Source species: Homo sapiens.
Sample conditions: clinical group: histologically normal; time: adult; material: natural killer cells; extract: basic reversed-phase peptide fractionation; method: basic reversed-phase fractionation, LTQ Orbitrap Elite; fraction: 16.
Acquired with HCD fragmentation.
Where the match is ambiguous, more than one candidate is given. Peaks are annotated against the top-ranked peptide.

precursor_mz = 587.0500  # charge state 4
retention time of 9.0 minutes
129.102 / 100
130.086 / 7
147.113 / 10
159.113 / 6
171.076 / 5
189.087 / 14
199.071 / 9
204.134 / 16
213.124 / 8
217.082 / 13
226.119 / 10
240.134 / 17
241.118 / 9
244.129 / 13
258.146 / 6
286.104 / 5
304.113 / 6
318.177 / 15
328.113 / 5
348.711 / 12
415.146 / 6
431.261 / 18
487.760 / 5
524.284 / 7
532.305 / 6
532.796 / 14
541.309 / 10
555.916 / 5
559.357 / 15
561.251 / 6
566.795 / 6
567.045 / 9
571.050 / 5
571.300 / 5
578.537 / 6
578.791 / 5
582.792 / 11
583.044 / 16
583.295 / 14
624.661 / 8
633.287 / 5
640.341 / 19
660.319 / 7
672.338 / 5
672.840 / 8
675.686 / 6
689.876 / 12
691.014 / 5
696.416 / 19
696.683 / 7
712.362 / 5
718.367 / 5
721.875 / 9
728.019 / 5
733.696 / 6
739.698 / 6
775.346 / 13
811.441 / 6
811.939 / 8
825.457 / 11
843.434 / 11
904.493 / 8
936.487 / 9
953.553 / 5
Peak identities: y1-H2O 129.102; y11-CH4SO^2 640.341; y6 696.416; y4 431.261; b2-H2O 240.134; parent-NH3^4 iso1 583.044; y2 204.134; y3 318.177; y5 559.357; y9-NH3^2 532.796; internal ES-CO 189.087; parent-NH3^4 iso2 583.295; internal ES 217.082; b7 775.346; internal DK 244.129; y6^2 348.711; y12-CH4SO^2 689.876; y14^2 843.434; parent-NH3^4 582.792; y7 825.457; y1 147.113; y9^2 541.309; y12^2 721.875; y16^2 936.487; internal ES-H2O 199.071; b2-NH3 241.118; y16^3 624.661; y11^2 iso1 672.840; y14-CH4SO^2 iso1 811.939; y18^3 696.683; y13^3 524.284; y1-NH3 130.086; b6 660.319; y14-CH4SO^2 811.441; b5 561.251; y19^3 739.698; b19^3 733.696; b2 258.146; y9-H2O^2 532.305; internal SES 304.113; parent-CH4SO^4 iso1 571.300; y11^2 672.338; y8 953.553; parent-CH4SO^4 571.050; internal SES-H2O 286.104
Peptide: KESESVDKVM[Oxidation]DQKEHKLNGK (very strong)
Molecular formula: C97H165N29O36S; Theoretical neutral mass: 2344.1693 Da; Mass error: +0.7 ppm; Cleavages seen: 17 of 19; Protein match: Heterogeneous nuclear ribonucleoprotein D0 (HNRNPD, Q14103); Residues: 146-165; Organism: Homo sapiens